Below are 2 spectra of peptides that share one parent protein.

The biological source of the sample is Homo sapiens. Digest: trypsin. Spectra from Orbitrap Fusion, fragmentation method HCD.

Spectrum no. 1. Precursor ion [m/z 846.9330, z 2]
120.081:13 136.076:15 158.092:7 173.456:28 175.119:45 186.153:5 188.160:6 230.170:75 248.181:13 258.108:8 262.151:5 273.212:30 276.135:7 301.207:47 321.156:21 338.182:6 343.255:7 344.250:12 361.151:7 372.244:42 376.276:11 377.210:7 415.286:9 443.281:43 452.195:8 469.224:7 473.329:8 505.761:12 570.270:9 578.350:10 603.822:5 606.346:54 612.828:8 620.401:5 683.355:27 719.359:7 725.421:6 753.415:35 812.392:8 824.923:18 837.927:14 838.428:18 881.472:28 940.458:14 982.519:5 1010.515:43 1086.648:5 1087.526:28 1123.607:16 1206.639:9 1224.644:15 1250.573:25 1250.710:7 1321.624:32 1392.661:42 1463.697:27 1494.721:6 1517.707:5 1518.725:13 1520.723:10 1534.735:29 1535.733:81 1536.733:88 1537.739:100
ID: (+229.16)-AAAYFQELTMYR
How sure: 99%
Annotation:
mz,ion
175.119,y1
338.182,y2
469.224,y3
570.270,y4
683.355,y5
812.392,y6
940.458,y7
1087.526,y8
1321.624,y10
1392.661,y11
301.207,b1
372.244,b2
443.281,b3
606.346,b4
753.415,b5
881.472,b6
1010.515,b7
1123.607,b8
1224.644,b9
158.092,y1-17
321.156,y2-17
452.195,y3-17
1206.639,b9-18
273.212,a1
344.250,a2
415.286,a3
578.350,a4
725.421,a5
982.519,a7
837.927,p-18^2
838.428,p-17^2
258.108,internal QE
276.135,internal FQ
120.081,immonium F
136.076,immonium Y
230.170,tag ion

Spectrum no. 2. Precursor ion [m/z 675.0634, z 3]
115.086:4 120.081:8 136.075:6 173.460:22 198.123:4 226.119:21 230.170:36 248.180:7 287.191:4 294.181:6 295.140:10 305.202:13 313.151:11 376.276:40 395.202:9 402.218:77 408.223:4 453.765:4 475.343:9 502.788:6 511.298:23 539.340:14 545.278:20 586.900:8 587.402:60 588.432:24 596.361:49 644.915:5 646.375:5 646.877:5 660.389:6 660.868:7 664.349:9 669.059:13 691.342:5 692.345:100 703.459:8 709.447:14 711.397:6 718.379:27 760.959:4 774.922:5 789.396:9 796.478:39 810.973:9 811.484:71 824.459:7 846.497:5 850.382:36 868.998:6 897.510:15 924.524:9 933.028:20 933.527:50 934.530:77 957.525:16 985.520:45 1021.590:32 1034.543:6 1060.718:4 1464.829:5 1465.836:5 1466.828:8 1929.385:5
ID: (+229.16)-GN(+0.98)TTMDIK(+229.16)DLVK(+229.16)
How sure: 99%
Annotation:
mz,ion
376.276,y1
475.343,y2
588.432,y3
703.459,y4
1060.718,y5
587.402,y6^2
644.915,y7^2
760.959,y9^2
811.484,y10^2
868.998,y11^2
287.191,b1
402.218,b2
850.382,b6
660.868,b8^2
718.379,b9^2
774.922,b10^2
824.459,b11^2
669.059,p-18^3
230.170,tag ion

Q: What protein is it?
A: Calcium-binding tyrosine phosphorylation-regulated protein (CABYR, O75952).

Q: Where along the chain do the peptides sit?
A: AAAYFQELTMYR (37-48), GNTTMDIKDLVK (49-60).

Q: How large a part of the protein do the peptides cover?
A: Coverage by residue: 24 of 493 (5%).